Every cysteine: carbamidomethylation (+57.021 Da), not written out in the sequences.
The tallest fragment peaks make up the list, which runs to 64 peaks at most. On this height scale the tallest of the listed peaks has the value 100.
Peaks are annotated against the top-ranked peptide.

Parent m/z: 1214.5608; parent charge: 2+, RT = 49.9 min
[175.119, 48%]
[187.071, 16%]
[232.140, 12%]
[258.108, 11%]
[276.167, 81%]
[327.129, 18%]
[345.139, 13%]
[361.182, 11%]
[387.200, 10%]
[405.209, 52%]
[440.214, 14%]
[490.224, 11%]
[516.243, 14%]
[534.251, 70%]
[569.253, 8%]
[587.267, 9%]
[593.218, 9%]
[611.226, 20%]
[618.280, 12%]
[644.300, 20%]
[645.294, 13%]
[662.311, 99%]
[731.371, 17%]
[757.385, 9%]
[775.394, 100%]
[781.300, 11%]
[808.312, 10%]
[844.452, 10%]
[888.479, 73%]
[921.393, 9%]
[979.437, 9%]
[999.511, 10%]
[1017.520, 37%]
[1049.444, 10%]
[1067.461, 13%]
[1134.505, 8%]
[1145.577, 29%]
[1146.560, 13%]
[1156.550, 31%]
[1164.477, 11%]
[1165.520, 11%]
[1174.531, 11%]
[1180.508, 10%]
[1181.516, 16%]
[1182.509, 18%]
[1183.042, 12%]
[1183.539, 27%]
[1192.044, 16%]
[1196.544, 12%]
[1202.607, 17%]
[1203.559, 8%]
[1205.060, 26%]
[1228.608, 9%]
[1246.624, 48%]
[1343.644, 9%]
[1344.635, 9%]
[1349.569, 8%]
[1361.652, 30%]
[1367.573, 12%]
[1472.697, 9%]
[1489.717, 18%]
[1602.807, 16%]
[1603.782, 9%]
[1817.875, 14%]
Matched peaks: 175.119 -> y1, 187.071 -> b2, 258.108 -> b3, 276.167 -> y2, 327.129 -> b4-H2O, 345.139 -> b4, 387.200 -> y3-H2O, 405.209 -> y3, 440.214 -> b5-H2O, 516.243 -> y4-H2O, 534.251 -> y4, 593.218 -> b6-H2O, 611.226 -> b6, 644.300 -> y5-H2O, 662.311 -> y5, 757.385 -> y6-H2O, 775.394 -> y6, 808.312 -> b8-H2O, 888.479 -> y7, 921.393 -> b9-H2O, 999.511 -> y8-H2O, 1017.520 -> y8, 1049.444 -> b10-H2O, 1067.461 -> b10, 1145.577 -> y9, 1164.477 -> b11-H2O, 1228.608 -> y10-H2O, 1246.624 -> y10, 1343.644 -> y11-H2O, 1344.635 -> y11-NH3, 1361.652 -> y11, 1472.697 -> y12-NH3, 1489.717 -> y12, 1602.807 -> y13, 1817.875 -> y15
Possible sequences:
1. DAASLESQLQDTQELLQEETR + an aluminium ion in place of three protons (+23.958 Da) (site open), high, 90%
Taxon: Homo sapiens; Observed mass: 2427.107 Da

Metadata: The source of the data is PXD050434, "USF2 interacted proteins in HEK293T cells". The analysed material came from Homo sapiens. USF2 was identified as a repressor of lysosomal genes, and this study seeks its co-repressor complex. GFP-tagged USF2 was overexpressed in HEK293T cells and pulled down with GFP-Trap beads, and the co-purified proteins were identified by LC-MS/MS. The digest was prepared with trypsin. The instrument was Orbitrap Exploris 240, and the fragmentation method was HCD.